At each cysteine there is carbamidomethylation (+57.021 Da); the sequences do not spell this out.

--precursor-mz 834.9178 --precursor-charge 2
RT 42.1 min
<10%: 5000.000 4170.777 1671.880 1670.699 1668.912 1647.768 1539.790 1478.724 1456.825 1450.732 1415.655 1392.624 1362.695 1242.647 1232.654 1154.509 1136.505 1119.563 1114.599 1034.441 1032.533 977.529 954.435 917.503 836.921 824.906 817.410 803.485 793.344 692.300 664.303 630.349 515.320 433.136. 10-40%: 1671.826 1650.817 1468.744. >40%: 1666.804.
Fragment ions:
515.320 → y5
630.349 → y6
977.529 → y9
1114.599 → y10
1242.647 → y11
1468.744 → y13
1539.790 → y14
692.300 → b6
793.344 → b7
1154.509 → b10
1450.732 → y13-H2O
1136.505 → b10-H2O
664.303 → a6
Rank 1: EAPEQHTFVDPLSAK (secure)
Modifications: none
Elemental formula: C74H113N19O25
Calculated mass: 1667.8155 Da
Bonds covered: 8 of 14
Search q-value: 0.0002
Neutral mass: 1667.821 Da

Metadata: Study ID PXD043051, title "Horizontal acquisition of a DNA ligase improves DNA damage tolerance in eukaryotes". The specimen is from Adineta vaga. The digesting enzyme was trypsin. Acquisition instrument: timsTOF Pro.